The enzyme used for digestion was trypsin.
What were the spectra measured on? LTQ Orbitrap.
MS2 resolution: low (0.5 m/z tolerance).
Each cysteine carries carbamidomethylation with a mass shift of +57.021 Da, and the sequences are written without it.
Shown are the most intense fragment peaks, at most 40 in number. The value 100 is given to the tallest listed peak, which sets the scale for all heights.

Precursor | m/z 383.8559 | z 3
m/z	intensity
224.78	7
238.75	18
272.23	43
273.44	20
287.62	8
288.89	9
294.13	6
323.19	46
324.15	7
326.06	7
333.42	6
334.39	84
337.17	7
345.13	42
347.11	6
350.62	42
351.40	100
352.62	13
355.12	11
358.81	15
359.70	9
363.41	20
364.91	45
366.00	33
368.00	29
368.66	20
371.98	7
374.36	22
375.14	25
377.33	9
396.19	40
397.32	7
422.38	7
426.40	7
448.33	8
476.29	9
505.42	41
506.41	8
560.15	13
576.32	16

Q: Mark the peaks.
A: {"224.78": "y4++", "505.42": "y5+ +G", "576.32": "y6+ +A", "288.89": "y6++", "345.13": "y7++ +I", "294.13": "b2+ +RH", "323.19": "b5++ +S[Phospho]IA", "476.29": "b4-H3PO4+", "238.75": "b4-H3PO4++", "351.40": "p-H3PO4+++", "506.41": "y5+ isotope"}

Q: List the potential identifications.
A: RHS[Phospho]IAGSSVR
Confidence in the match: probable, 95%

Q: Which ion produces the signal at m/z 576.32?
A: m/z 576.32 is identified as y6+, representing the last 6 residues (AGSSVR), charge 1+.